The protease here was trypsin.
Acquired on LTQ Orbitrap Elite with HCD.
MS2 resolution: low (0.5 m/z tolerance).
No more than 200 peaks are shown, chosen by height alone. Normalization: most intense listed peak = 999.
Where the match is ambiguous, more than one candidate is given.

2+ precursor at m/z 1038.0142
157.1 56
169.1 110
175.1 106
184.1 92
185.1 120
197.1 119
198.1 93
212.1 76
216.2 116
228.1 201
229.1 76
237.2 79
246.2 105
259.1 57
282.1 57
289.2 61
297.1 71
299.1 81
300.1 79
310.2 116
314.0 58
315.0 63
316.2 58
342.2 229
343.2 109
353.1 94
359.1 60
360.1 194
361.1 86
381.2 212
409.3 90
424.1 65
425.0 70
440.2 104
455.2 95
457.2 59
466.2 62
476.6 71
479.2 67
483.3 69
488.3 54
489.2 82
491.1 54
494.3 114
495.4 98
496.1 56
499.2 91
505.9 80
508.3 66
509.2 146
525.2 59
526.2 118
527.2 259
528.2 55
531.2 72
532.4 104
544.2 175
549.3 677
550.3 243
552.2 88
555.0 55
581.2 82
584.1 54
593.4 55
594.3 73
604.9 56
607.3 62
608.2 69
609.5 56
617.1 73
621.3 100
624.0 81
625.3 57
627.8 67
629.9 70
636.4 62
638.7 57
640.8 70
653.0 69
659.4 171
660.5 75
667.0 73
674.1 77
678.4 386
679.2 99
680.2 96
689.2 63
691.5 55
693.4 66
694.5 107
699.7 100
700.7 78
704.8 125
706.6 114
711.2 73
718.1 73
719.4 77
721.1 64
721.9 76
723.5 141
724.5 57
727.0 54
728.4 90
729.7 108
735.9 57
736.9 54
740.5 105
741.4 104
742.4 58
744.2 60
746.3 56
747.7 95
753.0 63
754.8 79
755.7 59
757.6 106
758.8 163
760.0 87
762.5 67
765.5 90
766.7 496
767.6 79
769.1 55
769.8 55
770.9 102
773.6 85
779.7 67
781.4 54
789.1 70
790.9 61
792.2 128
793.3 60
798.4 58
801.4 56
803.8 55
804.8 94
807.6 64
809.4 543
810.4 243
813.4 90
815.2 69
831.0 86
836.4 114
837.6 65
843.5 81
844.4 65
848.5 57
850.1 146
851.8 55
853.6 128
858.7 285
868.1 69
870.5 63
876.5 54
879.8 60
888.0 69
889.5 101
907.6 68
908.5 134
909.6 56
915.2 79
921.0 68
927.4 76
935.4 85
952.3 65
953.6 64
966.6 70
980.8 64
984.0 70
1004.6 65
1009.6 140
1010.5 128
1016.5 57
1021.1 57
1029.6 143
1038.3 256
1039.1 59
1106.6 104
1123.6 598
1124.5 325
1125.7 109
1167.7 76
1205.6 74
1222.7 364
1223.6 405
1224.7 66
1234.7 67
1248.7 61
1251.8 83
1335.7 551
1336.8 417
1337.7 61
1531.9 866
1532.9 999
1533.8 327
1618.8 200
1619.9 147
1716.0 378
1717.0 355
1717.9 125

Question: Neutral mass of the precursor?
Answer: The calculation (m/z − 1.00728) × 2 returns 2074.014 Da.

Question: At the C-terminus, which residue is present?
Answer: R = arginine.

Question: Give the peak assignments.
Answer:
  175.1 y1
  228.1 b3-H2O
  246.2 b3
  289.2 y2
  342.2 b4-H2O
  360.1 b4
  440.2 b5-NH3
  457.2 b5
  527.2 b6-NH3
  528.2 b6-NH3 13C
  544.2 b6
  549.3 y4
  550.3 y4 13C
  678.4 y5
  740.5 b8
  766.7 y13++
  809.4 y6
  810.4 y6 13C
  836.4 b9-NH3
  837.6 b9-NH3 13C
  853.6 b9
  858.7 y15++
  908.5 y7
  909.6 y7 13C
  1009.6 y8
  1106.6 y9-NH3
  1123.6 y9
  1124.5 y9 13C
  1167.7 b12
  1205.6 y10-NH3
  1222.7 y10
  1248.7 b13-H2O
  1335.7 y11
  1336.8 y11 13C
  1531.9 y13
  1532.9 y13 13C
  1618.8 y14
  1619.9 y14 13C
  1716.0 y15
  1717.0 y15 13C

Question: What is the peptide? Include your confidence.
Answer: {"SGTNPSPVLVNTVMEPYNR": "99%"}